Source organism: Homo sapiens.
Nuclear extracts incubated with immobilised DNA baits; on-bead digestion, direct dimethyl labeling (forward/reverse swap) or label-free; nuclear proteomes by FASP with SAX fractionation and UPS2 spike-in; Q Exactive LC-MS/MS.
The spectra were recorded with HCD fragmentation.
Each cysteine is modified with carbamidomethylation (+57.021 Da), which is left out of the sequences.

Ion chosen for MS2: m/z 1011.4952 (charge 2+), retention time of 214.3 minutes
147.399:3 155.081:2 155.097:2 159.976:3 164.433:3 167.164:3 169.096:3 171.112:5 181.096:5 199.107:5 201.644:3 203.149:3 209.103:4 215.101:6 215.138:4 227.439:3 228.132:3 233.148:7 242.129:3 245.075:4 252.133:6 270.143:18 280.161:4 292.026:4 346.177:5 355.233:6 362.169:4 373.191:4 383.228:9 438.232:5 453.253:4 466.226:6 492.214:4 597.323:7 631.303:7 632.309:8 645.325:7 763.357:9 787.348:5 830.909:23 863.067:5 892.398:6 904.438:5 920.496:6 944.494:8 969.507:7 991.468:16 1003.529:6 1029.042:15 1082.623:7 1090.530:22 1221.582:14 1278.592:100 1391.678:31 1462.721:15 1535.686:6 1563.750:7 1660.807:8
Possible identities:
  VDFPTAIGMVVERDDGSTL (prob. 0.99)
Modified residues: none
Calculated mass: 2020.9776 Da
From protein: Actin-like protein 6A (ACTL6A, O96019)
Position in protein: 35-53
Protein's organism: Homo sapiens
Precursor neutral mass: 2020.976 Da
Order not fixed by the main ion series: V1-D2, R13-S17, T18-L19
Fragment annotation:
- internal-IG, 171.112
- internal-PT-H2O, 181.096
- internal-PT, 199.107
- b2, 215.101
- y2-H2O, 215.138
- y2, 233.148
- internal-PTA-H2O, 252.133
- internal-PTA, 270.143
- b3, 362.169
- internal-AIGM, 373.191
- internal-PTAI, 383.228
- b6, 631.303
- y7, 763.357
- y16²⁺, 830.909
- y8, 892.398
- y17²⁺, 904.438
- y9, 991.468
- y10, 1090.530
- y11, 1221.582
- y12, 1278.592
- y13, 1391.678
- y14, 1462.721
- y15, 1563.750
- y16, 1660.807